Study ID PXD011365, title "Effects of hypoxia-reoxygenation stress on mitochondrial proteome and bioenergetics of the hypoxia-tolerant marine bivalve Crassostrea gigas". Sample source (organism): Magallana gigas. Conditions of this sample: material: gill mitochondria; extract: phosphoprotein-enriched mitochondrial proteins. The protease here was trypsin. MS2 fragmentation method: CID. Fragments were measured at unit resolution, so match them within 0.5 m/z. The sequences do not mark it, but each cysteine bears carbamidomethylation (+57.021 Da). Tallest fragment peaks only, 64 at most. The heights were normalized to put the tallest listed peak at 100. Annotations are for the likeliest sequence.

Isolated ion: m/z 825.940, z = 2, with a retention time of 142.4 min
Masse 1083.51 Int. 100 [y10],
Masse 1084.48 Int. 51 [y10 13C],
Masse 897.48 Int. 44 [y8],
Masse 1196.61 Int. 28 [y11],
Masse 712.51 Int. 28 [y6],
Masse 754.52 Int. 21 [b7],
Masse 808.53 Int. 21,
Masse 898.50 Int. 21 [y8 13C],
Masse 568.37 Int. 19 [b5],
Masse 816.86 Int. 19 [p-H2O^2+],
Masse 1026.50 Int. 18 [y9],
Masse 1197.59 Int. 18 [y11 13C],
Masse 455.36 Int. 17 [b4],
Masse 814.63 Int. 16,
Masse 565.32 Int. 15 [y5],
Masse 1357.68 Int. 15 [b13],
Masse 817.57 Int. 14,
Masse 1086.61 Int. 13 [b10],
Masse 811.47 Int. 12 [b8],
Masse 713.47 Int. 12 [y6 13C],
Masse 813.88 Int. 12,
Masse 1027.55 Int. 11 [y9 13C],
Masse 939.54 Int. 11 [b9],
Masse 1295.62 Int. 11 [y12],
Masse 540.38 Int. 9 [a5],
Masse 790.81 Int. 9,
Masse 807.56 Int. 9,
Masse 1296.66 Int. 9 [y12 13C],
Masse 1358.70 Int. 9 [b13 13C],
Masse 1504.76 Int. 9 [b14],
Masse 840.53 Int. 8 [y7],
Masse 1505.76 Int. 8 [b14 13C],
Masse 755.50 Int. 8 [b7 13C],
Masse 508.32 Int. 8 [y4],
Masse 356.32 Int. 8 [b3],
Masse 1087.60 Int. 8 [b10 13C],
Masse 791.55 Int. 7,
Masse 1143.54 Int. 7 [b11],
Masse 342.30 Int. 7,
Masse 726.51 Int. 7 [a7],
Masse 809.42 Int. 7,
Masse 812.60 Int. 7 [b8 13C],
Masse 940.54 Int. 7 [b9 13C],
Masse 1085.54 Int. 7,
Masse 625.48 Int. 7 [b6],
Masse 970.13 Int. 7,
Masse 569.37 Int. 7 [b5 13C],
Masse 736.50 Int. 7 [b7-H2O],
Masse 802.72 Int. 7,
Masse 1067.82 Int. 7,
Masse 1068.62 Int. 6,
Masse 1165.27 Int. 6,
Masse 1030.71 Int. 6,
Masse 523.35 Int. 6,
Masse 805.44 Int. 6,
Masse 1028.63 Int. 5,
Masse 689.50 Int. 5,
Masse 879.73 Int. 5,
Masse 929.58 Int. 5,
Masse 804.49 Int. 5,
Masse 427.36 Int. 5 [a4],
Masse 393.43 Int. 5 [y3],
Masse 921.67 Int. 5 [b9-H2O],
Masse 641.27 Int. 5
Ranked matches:
1. LLEVLGEGQFGDVFK | high, 99%
PTMs: none | Calculated mass: 1649.8665 Da | Matched intensity: 77% | Observed mass: 1649.865 Da | Stretches of unproven order: L1-E3